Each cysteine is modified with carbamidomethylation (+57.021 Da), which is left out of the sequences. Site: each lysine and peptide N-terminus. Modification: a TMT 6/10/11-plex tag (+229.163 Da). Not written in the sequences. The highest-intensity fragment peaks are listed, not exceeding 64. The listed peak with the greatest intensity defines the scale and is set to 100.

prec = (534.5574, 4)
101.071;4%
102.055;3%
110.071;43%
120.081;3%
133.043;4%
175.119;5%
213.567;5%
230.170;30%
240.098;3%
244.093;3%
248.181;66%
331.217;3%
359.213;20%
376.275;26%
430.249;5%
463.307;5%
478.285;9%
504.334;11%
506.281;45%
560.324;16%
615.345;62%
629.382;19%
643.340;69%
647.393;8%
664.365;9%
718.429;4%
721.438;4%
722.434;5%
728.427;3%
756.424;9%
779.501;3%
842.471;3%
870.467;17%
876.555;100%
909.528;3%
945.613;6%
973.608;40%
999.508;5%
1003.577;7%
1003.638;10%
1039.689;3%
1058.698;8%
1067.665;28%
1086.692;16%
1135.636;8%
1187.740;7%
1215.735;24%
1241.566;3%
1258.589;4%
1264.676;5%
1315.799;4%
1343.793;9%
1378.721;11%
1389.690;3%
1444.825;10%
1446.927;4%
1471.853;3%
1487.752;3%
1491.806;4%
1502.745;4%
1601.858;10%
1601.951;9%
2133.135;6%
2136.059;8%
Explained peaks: b5 = 973.608 | whole tag = 230.170 | y1 = 376.275 | b7 = 1215.735 | b6 = 1086.692 | y2 = 504.334 | y3 = 664.365 | b8 = 1343.793 | a6 = 1058.698 | a7 = 1187.740 | a5 = 945.613 | b2 = 430.249 | a8 = 1315.799 | C(cam) immonium = 133.043 | Q immonium = 101.071 | b9 = 1471.853 | E immonium = 102.055
Proposed sequence: AEVSKLEQQCQK, 98%
PTMs: only the fixed ones | Calculated mass: 2134.2025 Da | Precursor mass error: -0.9 ppm | Matched intensity: 23% | Bonds covered: 8 of 11 | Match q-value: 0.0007 | Protein match: Nuclear mitotic apparatus protein 1 (NUMA1, Q14980) | Position in protein: 1127-1138 | Species: Homo sapiens

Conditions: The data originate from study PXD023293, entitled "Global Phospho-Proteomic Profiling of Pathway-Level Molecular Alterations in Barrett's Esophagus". Organism of origin: Homo sapiens. The sample: material: esophageal biopsy; multiplexed: Barrett's esophagus, paired adjacent normal and non-Barrett's control biopsies. Proteins were subjected to digestion with trypsin. MS used: Q Exactive HF-X. Peaks come from MaxQuant's processed lists, in which most multiply charged fragments are given as 1+.